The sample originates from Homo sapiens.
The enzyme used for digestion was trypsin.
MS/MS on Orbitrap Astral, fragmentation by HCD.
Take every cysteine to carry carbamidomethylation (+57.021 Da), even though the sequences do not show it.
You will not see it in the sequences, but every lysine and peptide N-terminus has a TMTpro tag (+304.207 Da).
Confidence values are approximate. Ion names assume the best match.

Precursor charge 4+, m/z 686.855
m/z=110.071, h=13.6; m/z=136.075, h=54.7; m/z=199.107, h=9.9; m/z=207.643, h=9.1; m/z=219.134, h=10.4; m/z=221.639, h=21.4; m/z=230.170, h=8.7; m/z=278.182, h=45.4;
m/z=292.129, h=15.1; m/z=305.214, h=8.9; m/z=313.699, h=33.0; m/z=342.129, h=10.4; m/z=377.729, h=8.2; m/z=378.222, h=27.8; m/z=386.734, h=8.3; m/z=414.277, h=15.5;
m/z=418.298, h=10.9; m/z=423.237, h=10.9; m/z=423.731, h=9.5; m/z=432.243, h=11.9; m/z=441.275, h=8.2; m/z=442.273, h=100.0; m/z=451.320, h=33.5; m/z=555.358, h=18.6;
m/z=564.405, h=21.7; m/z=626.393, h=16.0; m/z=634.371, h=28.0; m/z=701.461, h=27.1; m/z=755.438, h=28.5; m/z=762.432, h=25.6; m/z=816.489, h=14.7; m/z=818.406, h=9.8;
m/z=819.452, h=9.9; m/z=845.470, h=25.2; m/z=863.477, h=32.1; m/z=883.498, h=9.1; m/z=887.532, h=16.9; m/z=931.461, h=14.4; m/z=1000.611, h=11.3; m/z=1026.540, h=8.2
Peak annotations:
451.320: y1
564.405: y2
701.461: y3
816.489: y4
887.532: y5
1000.611: y6
818.406: y11^2+
931.461: y13^2+
442.273: b1
221.639: b1^2+
555.358: b2
278.182: b2^2+
626.393: b3
313.699: b3^2+
755.438: b4
378.222: b4^2+
883.498: b5
414.277: a1
342.129: internal-PED
110.071: H immonium
305.214: whole tag
Possible identities:
- HLAEQPEDCTMQLADHIK | 99%
Modifications: only the fixed ones; Formula: C105[13C]14H192N28[15N]4O37S2; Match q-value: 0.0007; Protein match: Dynactin subunit 1 (DCTN1, Q14203); Residues: 734-751; Precursor neutral mass: 2743.391 Da; Peptide ends: one end was not made by the enzyme